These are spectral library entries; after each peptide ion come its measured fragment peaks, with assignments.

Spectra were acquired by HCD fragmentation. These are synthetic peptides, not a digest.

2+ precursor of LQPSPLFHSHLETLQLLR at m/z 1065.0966
104.510 1
115.945 1
131.118 4
134.592 1
142.891 2
150.582 2
175.119 6 y1+
178.225 5
185.092 3 int. PS
217.816 3
225.122 4 b2-NH3+
242.151 18 b2+
251.611 3
264.135 3
272.396 3
309.898 3
315.346 2
328.224 3
371.302 3
395.230 5 int. PSPL
512.181 3
526.946 3
542.292 3
642.425 3 y5+
650.700 3
673.875 7 y11++
679.362 3
743.476 5 y6+
747.413 8 y12++
839.930 3
842.226 3
843.483 7 y14-H2O++
852.483 51 y14++
872.514 6 y7+
895.999 5 y15++
900.988 10
912.427 3
920.506 4 b8+
935.516 19 y16-H2O++
944.301 5
944.524 100 y16++
985.601 8 y8+
999.547 4 y17-H2O++
1000.033 9 y17-NH3++
1097.515 3
1122.659 16 y9+
1128.521 3
1148.741 3
1175.651 3
1209.685 24 y10+
1279.763 3
1346.756 29 y11+
1491.016 4
1493.824 12 y12+
1587.139 3
1619.718 3
1635.346 3
1703.937 11 y14+
1750.071 3
1888.043 16 y16+
1946.483 3
1996.310 3
Confidence: 0.99

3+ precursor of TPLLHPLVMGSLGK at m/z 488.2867
110.071 7 imm. H
120.081 3
129.102 3 y1-H2O+
147.112 6 y1+
157.133 24
171.113 12 a2+
183.149 9 int. PL-CO
185.129 12
199.107 9 b2+
204.135 5 y2+
211.144 8 int. PL
242.152 3
251.150 7 int. LH
296.660 3 y6++
317.219 3 y3+
322.218 11
330.197 3 b6++
336.216 8
363.734 3
364.232 9 int. LLH
372.742 20
385.751 7
386.741 11 b7++
392.232 4
422.273 3
433.294 4
436.275 3 b8++
443.738 6
448.731 3
451.262 37 y9++
454.604 100 y13+++
461.276 20 y5+
467.951 2
473.606 2
477.885 2
482.282 10 p-H2O+++
493.278 3
519.793 16 y10++
534.342 4 a5+
544.325 6 b5-H2O+
545.763 2
562.335 10 b5+
575.286 2 y6-NH3+
576.333 7 y11++
592.312 21 y6+
596.189 2
625.864 2
629.892 4
632.876 36 y12++
645.316 2
681.402 40 y13++
683.372 3
691.381 31 y7+
716.367 2
773.381 35
804.467 5 y8+
871.543 3 b8+
901.517 31 y9+
992.359 2
1038.576 3 y10+
1069.277 2
1138.304 2
1352.440 2
1446.584 2
Confidence: 0.99

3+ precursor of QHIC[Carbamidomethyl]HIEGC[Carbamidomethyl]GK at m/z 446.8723
110.071 1 imm. H
129.102 3 y1-H2O+
173.128 1
201.123 2
221.103 2
248.114 1 b2-H2O+
249.098 7 b2-NH3+
315.650 3
316.140 3
329.647 4 b5-H2O++
330.138 2 b5-NH3++
332.160 3 y6++
362.182 2 b3-NH3+
372.192 1
372.260 1
372.684 1
386.189 1 b6-H2O++
400.689 3 y7++
404.187 3 y10+++
420.226 2
420.560 3
421.187 5 y4+
434.866 1
435.195 2
440.869 69 p-H2O+++
441.199 100 p-NH3+++
450.711 1 b7-H2O++
451.206 2 b7-NH3++
465.255 2
480.704 9 y8++
520.772 1
521.228 1 b4-H2O+
521.273 2
529.778 3
530.279 4
532.218 2 y5-H2O+
537.247 11 y9++
550.229 11 y5+
573.293 9
597.250 2
597.371 2
605.776 2 y10++
629.835 1
658.288 3 b5-H2O+
659.271 3 b5-NH3+
663.313 6 y6+
676.298 1 b5+
800.377 2 y7+
Confidence: 0.99

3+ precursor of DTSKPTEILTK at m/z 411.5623
102.055 5 imm. E
110.071 10
126.055 6
129.066 4
129.102 75 y1-H2O+
130.086 8 y1-NH3+
136.075 6
144.066 36
147.113 16 y1+
171.076 11
175.118 8
178.219 5
183.149 4
187.143 4 int. LT-CO
189.087 65 a2+
197.128 4 int. LT-H2O
198.123 8 int. SK-H2O
200.139 5
201.123 6
215.138 5 int. LT
216.134 37 int. SK
217.081 26 b2+
230.150 4 y2-H2O+
237.667 10 y4++
248.160 23 y2+
320.518 4
328.151 4 int. PTE
334.016 4
361.244 40 y3+
375.207 4
379.203 5
381.220 6
385.209 5
385.543 7
390.558 5
394.212 4
396.714 4
399.553 6
399.888 7
401.239 25 y7++
403.212 4
405.561 18 p-H2O+++
456.283 4 y8-H2O++
465.287 6 y8++
465.788 7 y8++ isotope
474.329 25 y4+
480.274 6
499.796 6 y9-H2O++
508.803 35 y9++
543.275 4
550.320 9 y10-H2O++
554.317 4 int. PTEIL
559.327 14 y10++
564.319 7
595.283 8
603.370 9 y5+
685.399 4
704.418 5 y6+
723.331 6
741.341 7 b7-H2O+
749.402 11
759.345 14 b7+
783.461 8 y7-H2O+
801.471 100 y7+
Confidence: 0.99

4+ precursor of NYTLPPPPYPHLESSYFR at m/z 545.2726
110.071 18 imm. H
120.081 20 imm. F
129.102 10
136.075 15 imm. Y
166.061 6
169.134 32
173.128 8
175.118 11 y1+
197.129 28 int. TL-H2O
215.139 39 int. TL
233.128 11 int. PY-CO
235.119 20 int. PH
243.133 7 y3++
250.118 13 a2+
261.123 8 int. PY
262.119 7
278.116 18 b2+
295.153 16
333.213 13
358.171 6
361.149 19 b3-H2O+
379.160 10 b3+
474.236 35 b4-H2O+
484.983 32
485.234 24
491.212 13
492.244 25 b4+
495.247 6
498.248 9 y12+++
519.753 27 y8++
527.279 9
530.595 7 y13+++
559.273 13 y9-H2O++
559.753 15
563.280 9
568.280 79 y9++
571.285 11 b5-H2O+
580.935 20
589.299 24 b5+
641.301 13 y5-H2O+
646.311 13
646.969 7
659.666 9
666.813 10
667.302 6
668.343 7 b6-H2O+
686.345 8 b6+
688.682 24 y17+++
698.339 36 y11++
719.323 8
737.863 8 y12-H2O++
738.361 8 y12-NH3++
740.339 13
740.853 8
746.863 100 y12++
788.355 15 y6+
795.387 12 y13++
797.364 23
797.855 9
870.904 40
901.440 23 y7+
920.453 9
1038.490 8 y8+
1135.557 19 y9+
Confidence: 0.99